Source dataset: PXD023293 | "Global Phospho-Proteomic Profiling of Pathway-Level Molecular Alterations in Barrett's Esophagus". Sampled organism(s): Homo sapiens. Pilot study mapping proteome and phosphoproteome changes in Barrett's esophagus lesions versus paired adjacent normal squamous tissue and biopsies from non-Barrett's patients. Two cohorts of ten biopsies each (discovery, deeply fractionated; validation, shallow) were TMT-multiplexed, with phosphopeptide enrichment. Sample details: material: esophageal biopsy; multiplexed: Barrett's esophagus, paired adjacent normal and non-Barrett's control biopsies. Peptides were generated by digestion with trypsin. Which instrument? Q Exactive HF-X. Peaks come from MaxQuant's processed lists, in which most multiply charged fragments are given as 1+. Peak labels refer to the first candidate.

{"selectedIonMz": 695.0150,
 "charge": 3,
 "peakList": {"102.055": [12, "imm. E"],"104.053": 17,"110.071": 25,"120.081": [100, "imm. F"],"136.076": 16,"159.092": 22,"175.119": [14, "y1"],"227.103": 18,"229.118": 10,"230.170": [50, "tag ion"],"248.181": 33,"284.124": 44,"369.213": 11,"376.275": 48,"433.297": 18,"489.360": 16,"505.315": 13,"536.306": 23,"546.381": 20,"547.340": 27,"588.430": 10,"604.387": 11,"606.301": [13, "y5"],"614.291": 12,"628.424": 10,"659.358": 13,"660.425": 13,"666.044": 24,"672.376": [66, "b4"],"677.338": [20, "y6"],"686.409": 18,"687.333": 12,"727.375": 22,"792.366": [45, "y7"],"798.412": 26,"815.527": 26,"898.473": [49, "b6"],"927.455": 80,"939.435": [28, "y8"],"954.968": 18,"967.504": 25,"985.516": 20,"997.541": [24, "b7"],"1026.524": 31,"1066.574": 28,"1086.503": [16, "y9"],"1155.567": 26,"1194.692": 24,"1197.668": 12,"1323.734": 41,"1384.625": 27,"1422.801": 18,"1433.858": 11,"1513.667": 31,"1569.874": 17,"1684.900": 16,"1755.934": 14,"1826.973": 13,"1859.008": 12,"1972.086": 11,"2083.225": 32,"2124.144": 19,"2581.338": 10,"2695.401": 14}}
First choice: [+229.1629]-EVVDPEVFFN[+0.9840]ATGC[+57.0215]LR, probability 0.99
Matched intensity: 28% | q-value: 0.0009 | Protein's organism: Homo sapiens | Stretches of unproven order: E1-D4, P5-E6, T12-L15